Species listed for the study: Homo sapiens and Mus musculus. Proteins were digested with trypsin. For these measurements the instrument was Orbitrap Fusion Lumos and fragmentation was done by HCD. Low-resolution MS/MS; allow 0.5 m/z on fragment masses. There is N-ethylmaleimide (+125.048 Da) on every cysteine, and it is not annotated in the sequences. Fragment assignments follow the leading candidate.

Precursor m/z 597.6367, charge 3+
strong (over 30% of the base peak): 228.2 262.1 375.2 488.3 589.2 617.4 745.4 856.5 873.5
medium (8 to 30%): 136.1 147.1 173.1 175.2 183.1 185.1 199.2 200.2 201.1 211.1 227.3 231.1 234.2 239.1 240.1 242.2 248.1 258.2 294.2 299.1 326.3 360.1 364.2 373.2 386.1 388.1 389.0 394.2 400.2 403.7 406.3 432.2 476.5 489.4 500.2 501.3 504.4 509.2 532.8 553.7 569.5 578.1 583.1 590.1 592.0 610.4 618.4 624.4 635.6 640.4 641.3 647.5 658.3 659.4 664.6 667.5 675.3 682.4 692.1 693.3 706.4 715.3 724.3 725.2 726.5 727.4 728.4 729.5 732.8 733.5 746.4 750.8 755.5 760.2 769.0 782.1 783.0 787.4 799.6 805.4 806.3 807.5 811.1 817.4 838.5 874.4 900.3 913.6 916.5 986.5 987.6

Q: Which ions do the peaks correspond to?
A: 175.2: y1 +R; 262.1: y2 +S; 375.2: y3 +L; 488.3: y4 +L; 617.4: y5 +E; 745.4: y6 +Q; 873.5: y7 +Q; 986.5: y8 +L; 228.2: b2 +LN; 299.1: b3 +A; 400.2: b4 +T; 658.3: b6 +EE; 805.4: b7 +M(ox); 727.4: y6-H2O; 728.4: y6-NH3; 856.5: y7-NH3; 211.1: b2-NH3; 641.3: b6-NH3; 618.4: y5 isotope; 746.4: y6 isotope; 806.3: b7 isotope; 874.4: y7 isotope; 987.6: y8 isotope

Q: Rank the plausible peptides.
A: LNATEEM(ox)LQQELLSR
Chance of being right: 99%
Not ruled out: -

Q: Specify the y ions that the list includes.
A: y1, y2, y3, y4, y5, y6, y7 and y8.

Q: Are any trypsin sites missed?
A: No site was missed.

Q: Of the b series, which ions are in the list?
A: b2, b3, b4, b6 and b7.

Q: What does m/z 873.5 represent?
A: m/z 873.5 = y7; the last 7 residues (QQELLSR), charge 1+.